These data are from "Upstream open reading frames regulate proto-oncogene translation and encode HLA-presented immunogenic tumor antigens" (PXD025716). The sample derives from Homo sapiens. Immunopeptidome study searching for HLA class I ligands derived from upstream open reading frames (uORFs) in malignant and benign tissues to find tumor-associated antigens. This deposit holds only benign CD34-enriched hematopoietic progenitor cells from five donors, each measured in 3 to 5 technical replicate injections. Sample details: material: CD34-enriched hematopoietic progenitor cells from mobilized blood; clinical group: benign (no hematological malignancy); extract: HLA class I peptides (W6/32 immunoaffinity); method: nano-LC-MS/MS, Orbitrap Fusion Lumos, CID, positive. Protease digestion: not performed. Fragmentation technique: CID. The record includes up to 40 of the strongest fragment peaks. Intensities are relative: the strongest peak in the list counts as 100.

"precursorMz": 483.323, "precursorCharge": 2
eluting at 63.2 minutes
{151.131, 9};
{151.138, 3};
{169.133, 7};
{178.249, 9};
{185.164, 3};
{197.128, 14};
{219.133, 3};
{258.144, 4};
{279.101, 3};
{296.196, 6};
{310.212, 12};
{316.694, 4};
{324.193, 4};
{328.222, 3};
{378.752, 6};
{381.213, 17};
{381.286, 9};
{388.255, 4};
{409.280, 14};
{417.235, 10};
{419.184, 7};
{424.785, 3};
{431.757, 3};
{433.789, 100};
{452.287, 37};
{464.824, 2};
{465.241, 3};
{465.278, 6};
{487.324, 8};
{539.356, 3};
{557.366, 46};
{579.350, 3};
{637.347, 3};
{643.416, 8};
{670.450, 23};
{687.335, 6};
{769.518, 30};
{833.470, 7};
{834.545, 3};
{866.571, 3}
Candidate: VPVLPKISL 0.99
Mods: none; Intensity explained: 62%; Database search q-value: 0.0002; Protein's organism: Homo sapiens
Fragment ions: 169.13 is a(2); 197.13 is b(2); 219.13 is y(2); 296.20 is b(3); 310.21 is int. PVL; 381.29 is a(4); 409.28 is b(4); 424.79 is y(8)-H2O++; 433.79 is y(8)++; 539.36 is y(5)-H2O; 557.37 is y(5); 670.45 is y(6); 769.52 is y(7); 834.55 is b(8); 866.57 is y(8)